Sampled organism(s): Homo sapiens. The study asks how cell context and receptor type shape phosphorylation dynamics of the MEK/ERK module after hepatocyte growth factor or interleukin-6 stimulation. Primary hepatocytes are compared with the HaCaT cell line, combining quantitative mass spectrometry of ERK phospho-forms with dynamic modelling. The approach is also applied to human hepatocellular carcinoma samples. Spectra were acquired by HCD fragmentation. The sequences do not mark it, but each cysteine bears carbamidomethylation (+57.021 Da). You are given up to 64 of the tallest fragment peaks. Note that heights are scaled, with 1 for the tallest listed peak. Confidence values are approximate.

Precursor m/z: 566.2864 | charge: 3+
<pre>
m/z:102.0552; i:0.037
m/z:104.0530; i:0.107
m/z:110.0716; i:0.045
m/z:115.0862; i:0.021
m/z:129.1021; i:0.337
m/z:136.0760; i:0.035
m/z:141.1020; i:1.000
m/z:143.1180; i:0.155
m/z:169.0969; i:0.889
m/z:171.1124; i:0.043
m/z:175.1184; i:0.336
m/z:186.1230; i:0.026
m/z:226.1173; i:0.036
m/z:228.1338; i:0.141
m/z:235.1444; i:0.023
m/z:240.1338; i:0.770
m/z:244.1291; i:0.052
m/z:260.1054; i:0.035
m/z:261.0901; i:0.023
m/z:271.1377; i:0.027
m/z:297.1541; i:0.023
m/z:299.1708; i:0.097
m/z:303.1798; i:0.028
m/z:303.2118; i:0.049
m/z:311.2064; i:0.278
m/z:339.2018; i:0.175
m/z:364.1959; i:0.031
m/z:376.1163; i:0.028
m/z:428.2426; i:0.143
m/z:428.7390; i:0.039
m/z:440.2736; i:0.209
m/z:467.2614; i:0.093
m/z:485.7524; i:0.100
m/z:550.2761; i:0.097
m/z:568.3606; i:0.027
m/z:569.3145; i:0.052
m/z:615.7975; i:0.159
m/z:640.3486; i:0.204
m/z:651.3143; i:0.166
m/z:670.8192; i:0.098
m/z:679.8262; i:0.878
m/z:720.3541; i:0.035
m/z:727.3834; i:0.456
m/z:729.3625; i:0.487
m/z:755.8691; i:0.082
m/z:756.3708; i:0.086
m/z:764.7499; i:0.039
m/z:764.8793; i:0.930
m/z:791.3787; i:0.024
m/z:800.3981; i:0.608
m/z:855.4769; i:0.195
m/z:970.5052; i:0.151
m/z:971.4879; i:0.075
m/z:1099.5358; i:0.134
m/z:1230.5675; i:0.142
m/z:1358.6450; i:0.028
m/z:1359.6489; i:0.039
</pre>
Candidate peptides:
1. PAAVGAMEDKSAEHKR - confident
Formula: C70H117N23O24S
Matched intensity: 90%
Source protein: Testin (TES, Q9UGI8)
Neutral mass: 1695.837 Da
Residues the ladder does not order: none
Peak assignments: 175.1184: y1, 303.2118: y2, 440.2736: y3, 569.3145: y4, 640.3486: y5, 727.3834: y6, 364.1959: y6^2+, 855.4769: y7, 428.2426: y7^2+, 970.5052: y8, 485.7524: y8^2+, 550.2761: y9^2+, 615.7975: y10^2+, 651.3143: y11^2+, 1358.6450: y12, 679.8262: y12^2+, 729.3625: y13^2+, 764.8793: y14^2+, 800.3981: y15^2+, 169.0969: b2, 240.1338: b3, 339.2018: b4, 467.2614: b6, 670.8192: y12-H2O^2+, 720.3541: y13-H2O^2+, 755.8691: y14-H2O^2+, 756.3708: y14-NH3^2+, 141.1020: a2, 311.2064: a4, 143.1180: int(AV-CO), 171.1124: int(AV), 228.1338: int(AVG), 244.1291: int(DK), 260.1054: int(GAM), 261.0901: int(ME), 299.1708: int(AAVG), 376.1163: int(MED), 102.0552: E immonium, 104.0530: M immonium, 110.0716: H immonium, 1359.6489: y12 M+1